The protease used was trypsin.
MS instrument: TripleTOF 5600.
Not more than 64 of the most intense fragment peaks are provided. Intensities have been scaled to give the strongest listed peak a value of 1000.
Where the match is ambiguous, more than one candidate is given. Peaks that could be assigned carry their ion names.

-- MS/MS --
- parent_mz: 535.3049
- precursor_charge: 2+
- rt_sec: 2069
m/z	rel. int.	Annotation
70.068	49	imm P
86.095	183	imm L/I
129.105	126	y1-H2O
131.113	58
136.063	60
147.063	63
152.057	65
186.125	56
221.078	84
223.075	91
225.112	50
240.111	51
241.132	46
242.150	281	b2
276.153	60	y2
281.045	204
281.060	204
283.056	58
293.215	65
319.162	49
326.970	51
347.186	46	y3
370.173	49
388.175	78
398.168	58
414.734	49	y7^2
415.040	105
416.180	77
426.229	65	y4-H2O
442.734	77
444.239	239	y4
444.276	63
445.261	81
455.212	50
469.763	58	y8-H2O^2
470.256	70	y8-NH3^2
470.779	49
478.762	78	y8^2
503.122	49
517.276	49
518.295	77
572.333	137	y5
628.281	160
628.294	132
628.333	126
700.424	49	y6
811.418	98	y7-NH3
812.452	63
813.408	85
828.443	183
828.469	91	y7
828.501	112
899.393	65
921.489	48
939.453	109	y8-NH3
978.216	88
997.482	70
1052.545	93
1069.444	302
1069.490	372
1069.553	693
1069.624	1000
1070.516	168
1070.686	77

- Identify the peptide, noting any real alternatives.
  IQQQKPAEK (near certain, 99%)

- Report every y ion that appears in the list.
  y2, y3, y4, y5, y6, y7 and y8.

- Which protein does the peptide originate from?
  Cell division protein FtsZ (ftsZ, A5VJ36, Limosilactobacillus reuteri), residues 324 to 332.

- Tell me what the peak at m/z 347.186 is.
  At m/z 347.186: y3, corresponding to the last 3 residues (AEK), charge 1+.

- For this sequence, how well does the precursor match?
  The deviation from the calculated m/z of 535.3037 is +2.3 ppm.